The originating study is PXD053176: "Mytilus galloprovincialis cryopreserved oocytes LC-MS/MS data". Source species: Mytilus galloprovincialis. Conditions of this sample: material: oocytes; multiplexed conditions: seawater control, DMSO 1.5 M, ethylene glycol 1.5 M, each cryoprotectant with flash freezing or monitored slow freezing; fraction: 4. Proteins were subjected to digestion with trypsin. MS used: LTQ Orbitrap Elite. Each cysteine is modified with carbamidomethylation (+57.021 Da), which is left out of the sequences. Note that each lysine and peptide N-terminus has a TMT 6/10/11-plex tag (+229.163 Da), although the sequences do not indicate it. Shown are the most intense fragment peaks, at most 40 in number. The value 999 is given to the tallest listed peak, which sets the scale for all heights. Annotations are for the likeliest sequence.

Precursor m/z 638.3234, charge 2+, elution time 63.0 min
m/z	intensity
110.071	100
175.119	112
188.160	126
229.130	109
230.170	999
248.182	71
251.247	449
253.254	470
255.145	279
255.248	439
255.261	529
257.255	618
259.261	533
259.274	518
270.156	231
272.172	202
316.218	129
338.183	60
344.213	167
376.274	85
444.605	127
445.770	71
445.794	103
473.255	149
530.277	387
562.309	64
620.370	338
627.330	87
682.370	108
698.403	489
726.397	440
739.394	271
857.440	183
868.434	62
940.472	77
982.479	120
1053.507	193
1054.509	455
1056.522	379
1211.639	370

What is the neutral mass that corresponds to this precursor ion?
In daltons, 1274.632, from (m/z − 1.00728) × 2.

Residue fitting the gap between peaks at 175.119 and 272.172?
The match is proline (P): gap 97.053, residue mass 97.053.

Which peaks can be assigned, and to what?
- y1 +R, 175.119
- y2 +P, 272.172
- b1 +N, 344.213
- b2 +E, 473.255
- b3 +G, 530.277
- b4 +P, 627.330
- b5 +V, 726.397
- b6 +M, 857.440
- y2-NH3, 255.145
- y6-CH4SO, 682.370
- y7-CH4SO, 739.394
- y8-CH4SO, 868.434
- b7-CH4SO, 940.472
- a1, 316.218
- a5, 698.403
- whole tag, 230.170

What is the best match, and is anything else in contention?
NEGPVMM[Oxidation]PR, 95%

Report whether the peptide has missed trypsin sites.
Zero.